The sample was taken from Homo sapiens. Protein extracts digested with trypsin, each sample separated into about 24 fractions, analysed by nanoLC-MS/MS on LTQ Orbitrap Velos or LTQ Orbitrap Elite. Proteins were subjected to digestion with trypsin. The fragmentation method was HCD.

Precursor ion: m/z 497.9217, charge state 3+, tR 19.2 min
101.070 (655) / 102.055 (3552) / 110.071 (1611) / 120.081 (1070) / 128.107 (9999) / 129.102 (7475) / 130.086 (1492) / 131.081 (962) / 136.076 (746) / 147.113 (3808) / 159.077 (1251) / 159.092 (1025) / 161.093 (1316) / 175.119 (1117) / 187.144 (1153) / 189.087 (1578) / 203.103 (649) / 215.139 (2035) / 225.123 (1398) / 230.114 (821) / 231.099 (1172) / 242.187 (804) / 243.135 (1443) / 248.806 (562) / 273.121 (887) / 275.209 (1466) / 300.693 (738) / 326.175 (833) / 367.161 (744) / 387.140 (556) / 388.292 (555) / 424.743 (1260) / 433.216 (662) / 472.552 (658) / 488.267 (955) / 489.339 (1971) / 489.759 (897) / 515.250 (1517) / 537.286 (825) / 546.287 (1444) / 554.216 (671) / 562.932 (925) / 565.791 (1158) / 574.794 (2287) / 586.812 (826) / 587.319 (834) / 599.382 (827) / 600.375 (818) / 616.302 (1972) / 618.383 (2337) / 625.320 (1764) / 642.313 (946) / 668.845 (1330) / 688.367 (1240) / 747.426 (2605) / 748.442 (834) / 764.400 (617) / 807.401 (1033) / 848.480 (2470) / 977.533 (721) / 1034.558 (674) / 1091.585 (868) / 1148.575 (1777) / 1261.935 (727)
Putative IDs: {"[Acetyl]-ISTGGGETEETLKK": 0.99}
Modified residues: acetylation on the N-terminus
Theoretical neutral mass: 1490.7464 Da
Explained intensity: 74%
Protein: Periostin (POSTN, Q15063)
Protein positions: 765-778
Order not shown by the fragments: none
Fragment matches:
y1 147.11
y2 275.21
y3 388.29
y4 489.34
y5 618.38
y6 747.43
y7 848.48
y7^2 424.74
y8 977.53
y10^2 546.29
y11 1148.58
y11^2 574.79
y12^2 625.32
y13^2 668.85
b2 243.14
b6 515.25
y1-18 129.10
y1-17 130.09
y5-18 600.38
y5-18^2 300.69
y10-18^2 537.29
y11-18^2 565.79
y12-18^2 616.30
b2-18 225.12
b3-18 326.18
a1 128.11
a2 215.14
int(TG-28) 131.08
int(TG) 159.08
int(ST-28) 161.09
int(ST) 189.09
int(ET-28) 203.10
int(ET) 231.10
int(LK) 242.19
int(TGGG) 273.12
immonium E 102.06